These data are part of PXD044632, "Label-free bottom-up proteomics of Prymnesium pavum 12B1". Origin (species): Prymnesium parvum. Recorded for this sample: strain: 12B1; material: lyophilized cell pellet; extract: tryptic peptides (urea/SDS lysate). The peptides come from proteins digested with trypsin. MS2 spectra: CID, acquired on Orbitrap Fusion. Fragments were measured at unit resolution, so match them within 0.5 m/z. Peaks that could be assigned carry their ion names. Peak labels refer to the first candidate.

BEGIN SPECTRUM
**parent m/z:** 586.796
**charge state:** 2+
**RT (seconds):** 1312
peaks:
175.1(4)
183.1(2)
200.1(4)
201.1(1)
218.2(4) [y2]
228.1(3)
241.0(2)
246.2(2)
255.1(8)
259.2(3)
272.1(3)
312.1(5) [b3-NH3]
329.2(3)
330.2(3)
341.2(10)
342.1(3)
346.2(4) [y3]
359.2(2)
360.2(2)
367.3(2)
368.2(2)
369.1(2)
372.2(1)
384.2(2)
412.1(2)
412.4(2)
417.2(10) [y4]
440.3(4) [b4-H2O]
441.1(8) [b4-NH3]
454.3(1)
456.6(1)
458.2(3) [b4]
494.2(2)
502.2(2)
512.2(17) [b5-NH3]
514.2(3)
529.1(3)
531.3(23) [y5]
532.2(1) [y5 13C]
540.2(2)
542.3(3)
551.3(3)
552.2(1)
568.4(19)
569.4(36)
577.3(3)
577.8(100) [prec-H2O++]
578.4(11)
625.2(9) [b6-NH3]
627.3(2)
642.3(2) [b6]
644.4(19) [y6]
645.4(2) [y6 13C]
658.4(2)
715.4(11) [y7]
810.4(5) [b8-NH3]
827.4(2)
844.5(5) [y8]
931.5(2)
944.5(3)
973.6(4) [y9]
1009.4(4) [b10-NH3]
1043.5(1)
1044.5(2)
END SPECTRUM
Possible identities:
1. QAEEALNAQAK, confident
Modified residues: none; Chemical formula: C48H81N15O19; Calculated mass: 1171.5833 Da; Cleavages seen: 8 of 10; Neutral mass: 1171.577 Da; Residues the ladder does not order: Q1-A2, A10-K11